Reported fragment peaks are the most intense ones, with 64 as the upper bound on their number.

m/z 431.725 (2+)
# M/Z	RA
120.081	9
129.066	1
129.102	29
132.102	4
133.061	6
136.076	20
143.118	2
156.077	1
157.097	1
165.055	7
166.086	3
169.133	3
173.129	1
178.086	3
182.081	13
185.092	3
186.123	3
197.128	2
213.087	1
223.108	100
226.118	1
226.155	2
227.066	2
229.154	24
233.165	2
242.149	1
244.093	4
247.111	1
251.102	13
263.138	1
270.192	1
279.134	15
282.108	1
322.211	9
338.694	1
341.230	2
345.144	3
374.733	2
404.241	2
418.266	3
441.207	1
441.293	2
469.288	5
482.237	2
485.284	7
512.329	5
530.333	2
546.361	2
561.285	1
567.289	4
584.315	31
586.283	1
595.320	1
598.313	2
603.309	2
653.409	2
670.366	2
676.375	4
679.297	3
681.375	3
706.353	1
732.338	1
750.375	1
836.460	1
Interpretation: RLAQDPY
Estimated confidence: 98%
Competing matches: none
Formula: C38H59N11O12
Theoretical neutral mass: 861.4345 Da
Backbone bonds with an ion: 5 of 6
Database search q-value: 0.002
Protein's organism: Homo sapiens
Precursor neutral mass: 861.435 Da
Order not fixed by the main ion series: R1-L2
Assignments: 182.081: y1, 279.134: y2, 270.192: b2, 341.230: b3, 469.288: b4, 584.315: b5, 567.289: b5-NH3, 441.293: a4, 136.076: Imm-Y

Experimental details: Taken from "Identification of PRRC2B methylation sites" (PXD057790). The biological source of the sample is Homo sapiens. enzyme=chymotrypsin. Spectra were recorded on Q Exactive using HCD fragmentation.